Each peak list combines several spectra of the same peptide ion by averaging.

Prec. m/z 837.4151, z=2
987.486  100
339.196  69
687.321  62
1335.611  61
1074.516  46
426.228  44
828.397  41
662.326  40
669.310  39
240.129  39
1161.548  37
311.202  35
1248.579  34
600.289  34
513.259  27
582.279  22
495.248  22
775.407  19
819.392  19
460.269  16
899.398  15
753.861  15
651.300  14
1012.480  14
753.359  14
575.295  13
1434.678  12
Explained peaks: 987.486 y9, 339.196 b4, 687.321 b8, 1335.611 y13, 1074.516 y10, 426.228 b5, 828.397 p-H2O++, 662.326 y6, 669.310 b8-H2O, 240.129 b3, 1161.548 y11, 311.202 a4, 1248.579 y12, 600.289 b7, 513.259 b6, 582.279 b7-H2O, 495.248 b6-H2O, 775.407 y7, 460.269 y4, 899.398 b10, 753.861 y15++ 13C, 1012.480 b11, 753.359 y15++, 575.295 y5, 1434.678 y14
Shortlist:
  PAAVSSSSPDISDELAK (0.99)
Modifications: none
Molecular formula: C70H116N18O29
Intensity explained: 96%
Bonds covered: 11 of 16
Stretches of unproven order: P1-A2, P9-D10, E14-K17

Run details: Sample: Zea mays. Fragmentation type: CID.